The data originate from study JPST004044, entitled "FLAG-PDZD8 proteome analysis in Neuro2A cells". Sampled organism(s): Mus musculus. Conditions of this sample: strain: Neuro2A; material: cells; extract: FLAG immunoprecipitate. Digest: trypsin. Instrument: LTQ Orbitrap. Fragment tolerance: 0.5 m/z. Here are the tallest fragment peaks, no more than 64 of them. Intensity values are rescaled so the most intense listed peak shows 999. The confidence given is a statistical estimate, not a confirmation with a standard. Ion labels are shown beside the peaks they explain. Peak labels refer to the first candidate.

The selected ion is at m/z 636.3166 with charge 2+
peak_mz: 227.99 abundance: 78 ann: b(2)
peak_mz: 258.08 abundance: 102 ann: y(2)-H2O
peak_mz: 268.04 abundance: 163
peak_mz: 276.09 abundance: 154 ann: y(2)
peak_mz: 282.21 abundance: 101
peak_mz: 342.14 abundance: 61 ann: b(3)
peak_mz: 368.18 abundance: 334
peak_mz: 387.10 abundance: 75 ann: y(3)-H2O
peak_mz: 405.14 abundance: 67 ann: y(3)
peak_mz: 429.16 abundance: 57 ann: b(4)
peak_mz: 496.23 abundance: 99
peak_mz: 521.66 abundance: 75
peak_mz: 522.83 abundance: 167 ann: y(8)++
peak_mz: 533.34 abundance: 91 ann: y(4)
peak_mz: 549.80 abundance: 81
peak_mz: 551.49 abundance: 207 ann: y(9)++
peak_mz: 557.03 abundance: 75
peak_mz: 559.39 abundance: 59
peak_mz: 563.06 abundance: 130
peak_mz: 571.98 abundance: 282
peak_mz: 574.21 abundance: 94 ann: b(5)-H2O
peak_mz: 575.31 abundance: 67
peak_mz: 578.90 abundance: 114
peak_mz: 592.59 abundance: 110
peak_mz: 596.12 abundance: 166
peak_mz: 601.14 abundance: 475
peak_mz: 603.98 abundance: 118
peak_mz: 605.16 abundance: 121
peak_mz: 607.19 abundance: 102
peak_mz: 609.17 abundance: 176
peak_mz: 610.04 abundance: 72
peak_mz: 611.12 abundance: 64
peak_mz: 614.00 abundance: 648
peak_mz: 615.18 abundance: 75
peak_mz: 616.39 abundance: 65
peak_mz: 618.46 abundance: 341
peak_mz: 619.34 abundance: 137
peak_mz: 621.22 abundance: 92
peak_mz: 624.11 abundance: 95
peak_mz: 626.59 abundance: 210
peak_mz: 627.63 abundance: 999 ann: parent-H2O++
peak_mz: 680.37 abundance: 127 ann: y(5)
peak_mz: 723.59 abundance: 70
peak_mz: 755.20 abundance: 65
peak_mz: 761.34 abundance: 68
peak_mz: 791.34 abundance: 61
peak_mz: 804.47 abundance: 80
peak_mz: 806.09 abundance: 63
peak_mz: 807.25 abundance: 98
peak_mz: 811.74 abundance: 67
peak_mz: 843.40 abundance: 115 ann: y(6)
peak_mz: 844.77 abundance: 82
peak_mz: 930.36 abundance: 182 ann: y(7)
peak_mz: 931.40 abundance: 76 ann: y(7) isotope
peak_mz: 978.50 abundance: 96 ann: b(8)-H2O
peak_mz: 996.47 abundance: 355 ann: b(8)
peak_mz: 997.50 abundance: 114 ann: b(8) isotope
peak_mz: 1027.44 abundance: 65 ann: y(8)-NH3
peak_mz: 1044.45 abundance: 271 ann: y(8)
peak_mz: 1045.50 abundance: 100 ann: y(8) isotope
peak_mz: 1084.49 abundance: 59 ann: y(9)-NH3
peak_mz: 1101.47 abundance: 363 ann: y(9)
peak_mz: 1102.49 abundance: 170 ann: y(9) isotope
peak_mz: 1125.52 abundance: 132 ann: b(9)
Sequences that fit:
* [Carbamidomethyl]-IGNSYFKEEK - 0.90
Modifications: carbamidomethylation on the N-terminus
Elemental formula: C57H86N14O19
Theoretical neutral mass: 1270.6194 Da
Precursor error: -0.6 ppm
Intensity explained: 45%
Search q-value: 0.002
From protein: Stress-induced-phosphoprotein 1 (Stip1, Q60864)
Position in protein: 306-315
Taxon: Mus musculus
Measured neutral mass: 1270.619 Da
Residues the ladder does not order: none